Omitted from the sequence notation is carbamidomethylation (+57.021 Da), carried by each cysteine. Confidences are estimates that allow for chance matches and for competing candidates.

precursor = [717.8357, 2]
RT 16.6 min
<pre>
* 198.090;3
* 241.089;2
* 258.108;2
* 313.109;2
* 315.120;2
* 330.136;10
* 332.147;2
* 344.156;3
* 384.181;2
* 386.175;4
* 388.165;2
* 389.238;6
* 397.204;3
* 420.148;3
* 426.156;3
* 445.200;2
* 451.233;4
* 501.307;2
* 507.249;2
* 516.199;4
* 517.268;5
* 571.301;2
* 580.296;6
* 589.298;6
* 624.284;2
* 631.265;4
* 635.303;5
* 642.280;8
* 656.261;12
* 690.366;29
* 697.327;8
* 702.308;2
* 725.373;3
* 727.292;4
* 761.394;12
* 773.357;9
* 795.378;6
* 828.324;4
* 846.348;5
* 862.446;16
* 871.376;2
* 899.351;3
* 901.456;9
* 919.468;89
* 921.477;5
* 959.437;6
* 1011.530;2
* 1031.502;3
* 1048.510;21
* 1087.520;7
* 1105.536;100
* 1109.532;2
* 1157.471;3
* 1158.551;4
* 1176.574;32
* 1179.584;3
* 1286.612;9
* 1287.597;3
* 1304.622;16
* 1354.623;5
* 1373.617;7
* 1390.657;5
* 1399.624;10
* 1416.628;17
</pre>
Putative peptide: (carb)-SQAGEGTATAEEIK - 85%
Precursor mass error: -4.6 ppm; Cleavages seen: 10 of 13; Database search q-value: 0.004
Peak labels:
389.238	y3
690.366	y6
761.394	y7
862.446	y8
919.468	y9
1048.510	y10
1105.536	y11
1176.574	y12
1304.622	y13
330.136	b3
516.199	b5
846.348	b9
571.301	y5-H2O
901.456	y9-H2O
451.233	y9-H2O 2+
1031.502	y10-NH3
1087.520	y11-H2O
1158.551	y12-H2O
1286.612	y13-H2O
1287.597	y13-NH3
241.089	b2-H2O
313.109	b3-NH3
656.261	b7-H2O
727.292	b8-H2O
1157.471	b12-H2O
258.108	int(AGE)

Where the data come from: The origin of the sample is Periconia digitata. Experimental condition: strain: Y3 (CNCM I-4278); material: mycelium. Protease used: trypsin. Mass spectrometer: timsTOF Pro.